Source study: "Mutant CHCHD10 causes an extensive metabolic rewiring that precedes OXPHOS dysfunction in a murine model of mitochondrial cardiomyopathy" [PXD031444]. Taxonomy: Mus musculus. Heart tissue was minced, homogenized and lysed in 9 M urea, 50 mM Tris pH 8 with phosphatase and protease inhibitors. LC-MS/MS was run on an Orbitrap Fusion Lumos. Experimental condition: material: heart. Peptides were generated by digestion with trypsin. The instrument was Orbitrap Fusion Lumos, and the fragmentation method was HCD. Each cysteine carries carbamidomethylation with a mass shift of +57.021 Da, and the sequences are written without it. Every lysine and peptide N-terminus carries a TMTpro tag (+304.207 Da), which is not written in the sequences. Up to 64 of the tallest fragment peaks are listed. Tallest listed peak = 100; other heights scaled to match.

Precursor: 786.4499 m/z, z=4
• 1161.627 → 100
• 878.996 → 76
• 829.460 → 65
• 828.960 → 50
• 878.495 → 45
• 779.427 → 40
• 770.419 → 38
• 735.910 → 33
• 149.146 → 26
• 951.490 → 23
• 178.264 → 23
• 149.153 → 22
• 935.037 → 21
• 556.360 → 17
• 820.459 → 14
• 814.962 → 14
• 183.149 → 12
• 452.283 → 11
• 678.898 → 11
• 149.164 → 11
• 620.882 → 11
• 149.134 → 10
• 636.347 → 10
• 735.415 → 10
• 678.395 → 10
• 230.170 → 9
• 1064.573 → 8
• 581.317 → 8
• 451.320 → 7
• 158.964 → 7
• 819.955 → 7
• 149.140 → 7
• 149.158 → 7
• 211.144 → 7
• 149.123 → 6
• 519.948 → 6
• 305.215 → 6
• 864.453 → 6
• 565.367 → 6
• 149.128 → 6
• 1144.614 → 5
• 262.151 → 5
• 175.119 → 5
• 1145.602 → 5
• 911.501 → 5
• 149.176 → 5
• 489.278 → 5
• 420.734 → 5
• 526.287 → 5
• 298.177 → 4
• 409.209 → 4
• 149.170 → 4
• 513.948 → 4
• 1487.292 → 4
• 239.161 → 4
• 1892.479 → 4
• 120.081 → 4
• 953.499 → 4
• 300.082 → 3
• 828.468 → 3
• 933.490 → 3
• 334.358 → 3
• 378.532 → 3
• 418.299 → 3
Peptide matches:
1. FLNKEDDSVVLIPLSEVFQVSR (confidence 99%)
Mass error: +4.3 ppm
Explained intensity: 74%
Organism: Mus musculus
Observed mass: 3141.770 Da
Identified fragments: 120.081 is imm F, 175.119 is y1+, 183.149 is internal IP-CO, 211.144 is internal IP, 262.151 is y2+, 298.177 is internal PLS, 305.215 is cleaved tag, 452.283 is b1+, 489.278 is y4+, 526.287 is internal PLSEV, 556.360 is b4++, 565.367 is b2+, 581.317 is y10++, 620.882 is b5++, 636.347 is y5+, 678.395 is b6++, 678.898 is b6++ 13C, 735.415 is y6+, 735.910 is b7++, 770.419 is b8-H2O++, 779.427 is b8++, 819.955 is b9-H2O++, 820.459 is b9-H2O++ 13C, 828.468 is y15-NH3++, 828.960 is b9++, 829.460 is b9++ 13C, 864.453 is y7+, 878.495 is b10++, 878.996 is b10++ 13C, 935.037 is b11++, 951.490 is y8+, 1064.573 is y9+, 1161.627 is y10+